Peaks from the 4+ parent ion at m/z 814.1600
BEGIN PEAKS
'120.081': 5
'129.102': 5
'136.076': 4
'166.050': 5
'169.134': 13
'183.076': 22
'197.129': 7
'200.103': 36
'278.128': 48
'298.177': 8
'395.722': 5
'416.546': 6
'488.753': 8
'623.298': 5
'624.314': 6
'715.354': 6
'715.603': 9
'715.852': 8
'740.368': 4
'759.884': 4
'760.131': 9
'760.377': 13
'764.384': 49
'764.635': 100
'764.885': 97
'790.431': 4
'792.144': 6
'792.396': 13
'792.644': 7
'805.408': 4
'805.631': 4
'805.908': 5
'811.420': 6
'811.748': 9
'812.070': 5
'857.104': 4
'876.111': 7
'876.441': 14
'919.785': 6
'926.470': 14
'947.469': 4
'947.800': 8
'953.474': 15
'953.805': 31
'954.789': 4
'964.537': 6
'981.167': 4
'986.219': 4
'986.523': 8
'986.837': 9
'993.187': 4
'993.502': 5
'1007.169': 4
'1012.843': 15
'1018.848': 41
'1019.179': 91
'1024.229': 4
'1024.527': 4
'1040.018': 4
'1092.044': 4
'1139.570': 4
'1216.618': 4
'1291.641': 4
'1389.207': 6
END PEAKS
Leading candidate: AQPVTMGHHLLAYVEMLDRDADRLKDCR
Certainty: highly likely, 90%
Chemical formula: C138H225N43O42S3
Theoretical neutral mass: 3252.5954 Da
Matched intensity: 73%
Bond coverage: 11 of 27
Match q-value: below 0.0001
Protein: Argininosuccinate lyase (argH, B2UQD9)
Location: 160-187
Observed mass: 3252.611 Da
Order not shown by the fragments: A1-Q2, P3-V4, H9-V14, E15-D18, R19-D20, A21-D22, R23-D26, C27-R28
Annotation:
136.08	immonium Y
183.08	b(2)-NH3
200.10	b(2)
278.13	y(2)
298.18	PVT internal
395.72	y(6)++
416.55	y(10)+++
488.75	y(8)++
623.30	PVTMGH internal
624.31	y(10)++
759.88	b(14)++
764.38	y(26)++++
764.64	y(26)++++ 13C
764.89	y(26)++++ 13C2
790.43	y(6)
811.42	y(20)+++
811.75	y(20)+++ 13C
857.10	y(21)+++
876.11	y(22)+++
876.44	y(22)+++ 13C
919.79	y(23)+++
953.47	y(24)+++
953.81	y(24)+++ 13C
1018.85	y(26)+++
1019.18	y(26)+++ 13C
1139.57	b(20)++
1216.62	y(20)++

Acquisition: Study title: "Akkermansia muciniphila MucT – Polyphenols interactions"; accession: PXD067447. Organism: Akkermansia muciniphila ATCC BAA-835. Recorded for this sample: strain: MucT (ATCC BAA-835); material: cells; medium: basal medium; treatment: vehicle control; time: 21 h. Proteolysis was carried out with trypsin. Fragmentation was carried out by HCD, with Orbitrap Exploris 480 as the instrument.